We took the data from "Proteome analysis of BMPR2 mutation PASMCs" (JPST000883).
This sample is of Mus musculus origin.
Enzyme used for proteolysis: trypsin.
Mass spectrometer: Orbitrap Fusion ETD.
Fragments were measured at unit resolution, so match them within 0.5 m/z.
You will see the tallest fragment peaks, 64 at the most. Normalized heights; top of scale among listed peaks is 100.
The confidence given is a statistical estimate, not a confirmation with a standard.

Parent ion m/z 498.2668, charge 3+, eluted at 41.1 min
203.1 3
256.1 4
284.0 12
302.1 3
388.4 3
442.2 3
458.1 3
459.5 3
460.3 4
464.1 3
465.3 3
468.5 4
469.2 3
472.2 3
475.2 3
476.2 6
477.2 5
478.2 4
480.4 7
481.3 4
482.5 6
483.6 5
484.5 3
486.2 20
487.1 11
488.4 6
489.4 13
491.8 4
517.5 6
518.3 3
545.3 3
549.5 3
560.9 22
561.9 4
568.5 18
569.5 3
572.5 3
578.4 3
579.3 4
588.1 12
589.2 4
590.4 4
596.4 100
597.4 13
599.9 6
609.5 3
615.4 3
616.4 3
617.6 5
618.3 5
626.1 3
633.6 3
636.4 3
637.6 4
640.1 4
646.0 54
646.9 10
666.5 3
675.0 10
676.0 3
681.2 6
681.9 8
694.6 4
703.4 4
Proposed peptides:
#1 DSVASTVSGVVDKTK	90%
Modifications: none | Molecular formula: C62H109N17O25 | Explained intensity: 39% | Bonds covered: 3 of 14 | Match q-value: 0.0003 | Protein's organism: Mus musculus | Measured neutral mass: 1491.779 Da | Residues the ladder does not order: D1-S2, S5-K15
Peak assignments:
ion	m/z
y11++	560.9
y12++	596.4
y13++	646.0
b2+	203.1
b3+	302.1
b3-H2O+	284.0